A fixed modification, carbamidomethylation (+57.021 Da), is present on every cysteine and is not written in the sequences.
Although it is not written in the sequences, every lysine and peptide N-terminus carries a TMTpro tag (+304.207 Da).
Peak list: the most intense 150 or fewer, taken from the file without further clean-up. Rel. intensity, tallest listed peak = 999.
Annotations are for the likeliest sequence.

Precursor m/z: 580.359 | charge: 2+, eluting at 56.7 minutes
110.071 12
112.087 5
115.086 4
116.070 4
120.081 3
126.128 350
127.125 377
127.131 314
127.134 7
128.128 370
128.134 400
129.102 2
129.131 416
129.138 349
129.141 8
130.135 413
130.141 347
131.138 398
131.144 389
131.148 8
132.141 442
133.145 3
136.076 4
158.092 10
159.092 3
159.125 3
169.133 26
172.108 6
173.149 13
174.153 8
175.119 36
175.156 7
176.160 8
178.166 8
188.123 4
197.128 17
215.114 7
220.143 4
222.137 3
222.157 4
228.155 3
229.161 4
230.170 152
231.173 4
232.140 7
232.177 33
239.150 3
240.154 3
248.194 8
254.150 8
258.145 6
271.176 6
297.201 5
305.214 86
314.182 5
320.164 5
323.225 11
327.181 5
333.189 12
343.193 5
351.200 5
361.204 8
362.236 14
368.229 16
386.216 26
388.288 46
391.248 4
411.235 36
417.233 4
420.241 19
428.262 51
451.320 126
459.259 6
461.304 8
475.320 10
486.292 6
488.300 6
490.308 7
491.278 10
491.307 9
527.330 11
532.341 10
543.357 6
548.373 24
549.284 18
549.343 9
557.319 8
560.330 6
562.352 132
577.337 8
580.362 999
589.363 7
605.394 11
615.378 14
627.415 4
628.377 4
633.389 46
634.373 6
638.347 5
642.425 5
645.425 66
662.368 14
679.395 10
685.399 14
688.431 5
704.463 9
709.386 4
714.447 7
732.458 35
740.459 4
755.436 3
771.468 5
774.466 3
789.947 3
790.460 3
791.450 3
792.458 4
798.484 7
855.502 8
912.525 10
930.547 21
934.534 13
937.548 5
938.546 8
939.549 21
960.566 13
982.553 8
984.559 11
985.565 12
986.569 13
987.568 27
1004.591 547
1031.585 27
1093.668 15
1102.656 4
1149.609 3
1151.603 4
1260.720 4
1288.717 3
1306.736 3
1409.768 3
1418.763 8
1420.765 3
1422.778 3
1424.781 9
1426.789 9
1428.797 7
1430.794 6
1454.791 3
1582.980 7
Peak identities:
y1 175.119
y4 428.262
y5 527.330
y7 685.399
b2 475.320
b4 633.389
b5 732.458
y1-NH3 158.092
y4-NH3 411.235
b4-H2O 615.378
b5-H2O 714.447
b6-H2O 771.468
a4 605.394
a5 704.463
prec^2 580.362
Imm-R-NH3 112.087
tag ion 305.214
tag reporter 126.128
tag reporter 127.125
tag reporter 127.131
tag reporter 127.134
tag reporter 128.128
tag reporter 128.134
tag reporter 129.131
tag reporter 129.138
tag reporter 129.141
tag reporter 130.135
tag reporter 130.141
tag reporter 131.138
tag reporter 131.144
tag reporter 131.148
tag reporter 132.141
tag reporter 133.145
Best candidate: IGASVGPVR
Probability: 85%
Other contenders: GIASVGPVR (5%)
Modified residues: only the fixed ones; Theoretical neutral mass: 1158.7045 Da; Explained intensity: 75%; Backbone bonds with an ion: 4 of 8; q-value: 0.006; Source protein: Phosphatidylinositol 3,4,5-trisphosphate 3-phosphatase and dual-specificity protein phosphatase PTEN (Pten, Q3UUN5); Organism: Mus musculus; Measured neutral mass: 1158.703 Da; Residues the ladder does not order: I1-G2, A3-S4, G6-V8

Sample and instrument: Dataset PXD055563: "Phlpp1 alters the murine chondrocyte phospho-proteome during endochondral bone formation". Taxon: Mus musculus. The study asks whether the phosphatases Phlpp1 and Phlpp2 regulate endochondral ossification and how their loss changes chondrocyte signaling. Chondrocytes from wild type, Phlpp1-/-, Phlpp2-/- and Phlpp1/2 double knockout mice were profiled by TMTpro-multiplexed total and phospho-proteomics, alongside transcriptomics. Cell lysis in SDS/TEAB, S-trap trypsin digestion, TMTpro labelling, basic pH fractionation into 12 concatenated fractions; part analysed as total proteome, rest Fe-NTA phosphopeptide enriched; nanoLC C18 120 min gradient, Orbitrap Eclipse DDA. Recorded for this sample: material: chondrocytes; extract: total protein (unenriched); fraction: 07. For digestion, trypsin was used.